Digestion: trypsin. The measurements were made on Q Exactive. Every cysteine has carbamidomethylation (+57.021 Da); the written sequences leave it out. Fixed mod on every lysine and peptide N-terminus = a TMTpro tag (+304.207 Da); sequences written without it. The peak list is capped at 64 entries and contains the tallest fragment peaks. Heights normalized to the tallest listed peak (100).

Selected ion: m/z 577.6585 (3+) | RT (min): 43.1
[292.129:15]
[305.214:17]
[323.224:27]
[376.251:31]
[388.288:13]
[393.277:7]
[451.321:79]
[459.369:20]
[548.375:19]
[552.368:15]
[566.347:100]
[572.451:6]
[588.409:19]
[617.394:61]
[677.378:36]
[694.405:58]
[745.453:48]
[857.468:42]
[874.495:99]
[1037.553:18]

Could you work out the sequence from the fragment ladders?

The precursor at m/z 577.6585 with charge 3+ has a neutral mass of 1729.954 Da.

y series, reading in from the C-terminus, initial value water plus a proton (19.018):
y1 451.321: +432.303 = K(+304.21)
y2 566.347: +115.026 = D
y3 694.405: +128.058 = Q
y4 857.468: +163.063 = Y
What remains between the final y ion and the whole peptide (MH+)? 873.49 = a gap, not read here

b series, read from the N-terminus, beginning at a proton (1.007):
b1 376.251: +375.244 = A with the terminal +304.21
b3 617.394: +241.143 = a gap consistent with L/I + Q
b4 745.453: +128.059 = Q
b5 874.495: +129.042 = E
b6 1037.553: +163.058 = Y
How far from the last b ion to MH+ minus water? 675.40 = a gap, not read here

Partial sequence: A[gap 241.143]QEYQDK.

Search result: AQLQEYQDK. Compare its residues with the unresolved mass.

QL weighs 241.143, for the gap of 241.143.
Peptide mass: 1729.950 Da (calculated).

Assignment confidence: very strong, 99%
Annotated peaks: int YQ at 292.129, tag ion at 305.214, b1 at 376.251, y1 at 451.321, y2 at 566.347, b3 at 617.394, y3-NH3 at 677.378, y3 at 694.405, b4 at 745.453, y4 at 857.468, b5 at 874.495, b6 at 1037.553